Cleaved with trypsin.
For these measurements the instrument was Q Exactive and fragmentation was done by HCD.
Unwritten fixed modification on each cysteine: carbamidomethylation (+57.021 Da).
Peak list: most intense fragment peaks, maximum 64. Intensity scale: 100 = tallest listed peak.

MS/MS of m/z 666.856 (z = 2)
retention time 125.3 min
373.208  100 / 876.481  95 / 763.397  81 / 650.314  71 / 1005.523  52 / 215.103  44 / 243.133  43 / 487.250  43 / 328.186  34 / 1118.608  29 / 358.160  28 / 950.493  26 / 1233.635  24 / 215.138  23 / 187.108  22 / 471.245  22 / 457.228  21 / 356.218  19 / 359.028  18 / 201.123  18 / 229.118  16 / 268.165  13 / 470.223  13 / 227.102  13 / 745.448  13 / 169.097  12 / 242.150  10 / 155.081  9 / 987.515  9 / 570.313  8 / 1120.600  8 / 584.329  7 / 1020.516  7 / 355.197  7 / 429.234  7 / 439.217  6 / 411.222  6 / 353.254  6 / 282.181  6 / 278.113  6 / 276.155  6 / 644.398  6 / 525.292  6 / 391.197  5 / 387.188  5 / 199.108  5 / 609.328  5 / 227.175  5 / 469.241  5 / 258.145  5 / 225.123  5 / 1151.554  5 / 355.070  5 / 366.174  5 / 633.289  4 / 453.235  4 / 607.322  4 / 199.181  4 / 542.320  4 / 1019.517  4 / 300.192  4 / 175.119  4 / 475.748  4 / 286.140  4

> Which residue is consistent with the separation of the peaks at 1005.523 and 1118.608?
A difference of 113.085 is observed; it matches leucine or isoleucine (L/I), residue mass 113.084.

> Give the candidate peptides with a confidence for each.
#1 VDLELLYNPEK (confident, 99%)

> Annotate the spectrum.
276.155 -> y2, 373.208 -> y3, 487.250 -> y4, 650.314 -> y5, 763.397 -> y6, 876.481 -> y7, 1005.523 -> y8, 1118.608 -> y9, 1233.635 -> y10, 215.103 -> b2, 328.186 -> b3, 457.228 -> b4, 570.313 -> b5, 258.145 -> y2-H2O, 355.197 -> y3-H2O, 469.241 -> y4-H2O, 470.223 -> y4-NH3, 633.289 -> y5-NH3, 987.515 -> y8-H2O, 439.217 -> b4-H2O, 187.108 -> a2, 300.192 -> a3, 429.234 -> a4, 542.320 -> a5, 199.108 -> int(PE-CO), 199.181 -> int(LL-CO), 201.123 -> int(DL-CO), 215.138 -> int(LE-CO), 225.123 -> int(LE-H2O), 227.102 -> int(PE), 227.175 -> int(LL), 229.118 -> int(DL), 243.133 -> int(LE), 278.113 -> int(YN), 356.218 -> int(LEL), 358.160 -> int(DLE), 391.197 -> int(LYN), 471.245 -> int(DLEL)
Likely also present: IQVEHPVSEMVTGIDIVK [z=3] - 242.150 -> b2, 607.322 -> b5, 644.398 -> y6, 745.448 -> y7, 1019.517 -> b9